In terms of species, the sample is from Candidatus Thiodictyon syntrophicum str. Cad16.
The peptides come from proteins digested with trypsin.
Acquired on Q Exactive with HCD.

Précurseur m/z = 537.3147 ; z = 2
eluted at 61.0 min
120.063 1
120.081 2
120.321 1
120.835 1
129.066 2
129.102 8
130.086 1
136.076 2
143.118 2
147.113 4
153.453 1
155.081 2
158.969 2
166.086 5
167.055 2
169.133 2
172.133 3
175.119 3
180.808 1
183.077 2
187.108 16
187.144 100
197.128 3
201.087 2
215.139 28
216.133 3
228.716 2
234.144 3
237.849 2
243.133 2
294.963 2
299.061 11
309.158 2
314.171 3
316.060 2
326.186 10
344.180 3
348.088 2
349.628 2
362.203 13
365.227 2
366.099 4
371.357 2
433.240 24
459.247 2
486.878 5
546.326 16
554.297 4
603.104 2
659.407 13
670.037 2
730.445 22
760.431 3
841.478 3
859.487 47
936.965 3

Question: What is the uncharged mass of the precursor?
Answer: 1072.615 Da = 2 × (m/z − 1.00728).

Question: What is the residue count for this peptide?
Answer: Number of residues: 11.

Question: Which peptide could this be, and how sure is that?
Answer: TLEALLAGASK
Confidence: 99%

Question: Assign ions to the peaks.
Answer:
int AG: 129.066
y1-H2O: 129.102
y1-NH3: 130.086
y1: 147.113
int EA-H2O: 183.077
a2: 187.144
b2-H2O: 197.128
int EA: 201.087
b2: 215.139
y2-H2O: 216.133
y2: 234.144
int LE: 243.133
int LEA: 314.171
b3: 344.180
y4: 362.203
y5: 433.240
y6: 546.326
y7: 659.407
y8: 730.445
y9-H2O: 841.478
y9: 859.487

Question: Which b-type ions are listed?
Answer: b2 and b3.

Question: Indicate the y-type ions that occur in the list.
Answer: y1, y2, y4, y5, y6, y7, y8 and y9.